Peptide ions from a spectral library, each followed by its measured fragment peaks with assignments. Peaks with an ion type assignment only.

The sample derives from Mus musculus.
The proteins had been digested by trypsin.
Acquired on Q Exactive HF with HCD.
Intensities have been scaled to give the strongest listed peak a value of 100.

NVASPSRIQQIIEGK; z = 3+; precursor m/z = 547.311
101.071[5] Imm-Q
102.055[16] Imm-E
129.102[32] y1-18
130.087[14] y1-17
147.113[26] y1
159.077[4] int. AS
167.081[5] int. SP-18
185.092[5] int. SP
186.124[100] a2
187.108[4] y2-17
204.134[31] y2
214.119[31] b2
285.156[7] b3
315.166[12] y3-18
333.176[14] y3
446.262[10] y4
634.870[22] y11(2+)
678.387[21] y12(2+)
704.903[6] y13-18(2+)
705.406[7] y13-18(2+) 13C
710.388[4] b13-17(2+)
713.906[68] y13(2+)
1066.645[5] y9-18
Conf.: almost certain